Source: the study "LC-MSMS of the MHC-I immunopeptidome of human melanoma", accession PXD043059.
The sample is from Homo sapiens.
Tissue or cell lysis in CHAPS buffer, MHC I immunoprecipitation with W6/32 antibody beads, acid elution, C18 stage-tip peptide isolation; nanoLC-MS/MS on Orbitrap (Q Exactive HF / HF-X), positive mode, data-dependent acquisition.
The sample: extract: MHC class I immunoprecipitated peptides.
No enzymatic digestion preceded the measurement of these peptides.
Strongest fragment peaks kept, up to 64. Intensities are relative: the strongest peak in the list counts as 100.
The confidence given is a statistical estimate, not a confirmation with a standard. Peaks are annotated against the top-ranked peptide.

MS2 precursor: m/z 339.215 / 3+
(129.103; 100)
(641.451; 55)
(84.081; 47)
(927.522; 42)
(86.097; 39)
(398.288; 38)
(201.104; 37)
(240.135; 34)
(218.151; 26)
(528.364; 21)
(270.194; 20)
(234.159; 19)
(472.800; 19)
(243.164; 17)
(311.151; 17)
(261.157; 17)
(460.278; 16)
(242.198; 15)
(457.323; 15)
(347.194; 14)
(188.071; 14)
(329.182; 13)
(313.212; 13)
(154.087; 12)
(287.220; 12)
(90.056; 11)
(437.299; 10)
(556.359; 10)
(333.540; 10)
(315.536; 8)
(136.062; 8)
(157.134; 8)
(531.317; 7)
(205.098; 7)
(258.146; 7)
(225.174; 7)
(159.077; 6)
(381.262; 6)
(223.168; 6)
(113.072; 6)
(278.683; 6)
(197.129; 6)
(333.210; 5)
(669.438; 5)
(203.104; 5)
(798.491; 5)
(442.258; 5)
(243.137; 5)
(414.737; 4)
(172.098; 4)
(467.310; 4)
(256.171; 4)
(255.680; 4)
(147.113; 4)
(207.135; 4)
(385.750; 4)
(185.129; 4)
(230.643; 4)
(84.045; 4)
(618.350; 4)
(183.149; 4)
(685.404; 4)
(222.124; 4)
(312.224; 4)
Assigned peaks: 90.06 [y1+]; 218.15 [y2+]; 347.19 [y3+]; 460.28 [y4+]; 230.64 [y4++]; 531.32 [y5+]; 618.35 [y6+]; 270.19 [b2+]; 398.29 [b3+]; 243.16 [b4++]; 556.36 [b5+]; 278.68 [b5++]; 669.44 [b6+]; 798.49 [b7+]; 329.18 [y3-H2O+]; 381.26 [b3-NH3+]; 467.31 [b4-H2O+]; 234.16 [b4-H2O++]; 242.20 [a2+]; 528.36 [a5+]; 641.45 [a6+]; 333.21 [p-H2O+++]; 333.54 [p-NH3+++]; 84.05 [imm E-H2O]; 84.08 [imm K-NH3]; 86.10 [imm L/I]
Possible identities:
- RLKSAIEKA, 99%
Mods: none; Elemental formula: C44H82N14O13; Monoisotopic mass: 1014.6186 Da; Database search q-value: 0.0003; Species: Homo sapiens; Observed mass: 1014.623 Da; Stretches of unproven order: R1-L2